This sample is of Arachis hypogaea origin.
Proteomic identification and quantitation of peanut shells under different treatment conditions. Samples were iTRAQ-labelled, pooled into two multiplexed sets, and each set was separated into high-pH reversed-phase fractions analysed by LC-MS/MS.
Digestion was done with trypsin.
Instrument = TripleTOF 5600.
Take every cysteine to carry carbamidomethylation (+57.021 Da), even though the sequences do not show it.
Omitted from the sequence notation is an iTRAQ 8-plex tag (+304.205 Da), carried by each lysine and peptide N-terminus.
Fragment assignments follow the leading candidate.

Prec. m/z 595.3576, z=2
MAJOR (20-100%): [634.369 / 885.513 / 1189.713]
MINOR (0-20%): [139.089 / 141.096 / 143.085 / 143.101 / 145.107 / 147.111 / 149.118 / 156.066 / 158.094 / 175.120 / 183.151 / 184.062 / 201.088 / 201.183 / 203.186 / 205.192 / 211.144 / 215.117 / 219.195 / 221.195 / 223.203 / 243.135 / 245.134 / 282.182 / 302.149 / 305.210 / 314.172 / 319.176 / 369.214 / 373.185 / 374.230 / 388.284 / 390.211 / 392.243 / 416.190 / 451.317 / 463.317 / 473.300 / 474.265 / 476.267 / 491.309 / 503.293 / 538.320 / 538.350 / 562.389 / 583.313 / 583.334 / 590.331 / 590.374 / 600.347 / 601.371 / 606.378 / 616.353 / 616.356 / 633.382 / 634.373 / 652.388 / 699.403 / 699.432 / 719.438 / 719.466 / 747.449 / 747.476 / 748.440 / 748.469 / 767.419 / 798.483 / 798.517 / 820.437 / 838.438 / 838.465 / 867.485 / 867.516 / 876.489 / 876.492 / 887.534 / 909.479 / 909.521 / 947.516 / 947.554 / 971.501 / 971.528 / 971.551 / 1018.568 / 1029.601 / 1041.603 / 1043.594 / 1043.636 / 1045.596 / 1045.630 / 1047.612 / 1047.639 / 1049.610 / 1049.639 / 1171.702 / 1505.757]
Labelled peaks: 175.120 = y1 | 319.176 = y3 | 390.211 = y4 | 503.293 = y5 | 600.347 = y6 | 699.403 = y7 | 798.483 = y8 | 392.243 = b1 | 491.309 = b2 | 590.374 = b3 | 158.094 = y1-NH3 | 215.117 = y2-NH3 | 302.149 = y3-NH3 | 373.185 = y4-NH3 | 583.313 = y6-NH3 | 473.300 = b2-H2O | 463.317 = a2 | 562.389 = a3 | 1189.713 = p | 305.210 = intact tag
Peptide: SVVPIASGR
Match confidence: very high, 99%
Also possible: none
Mods: only the fixed ones
Backbone bonds with an ion: 7 of 8
Stretches of unproven order: S7-G8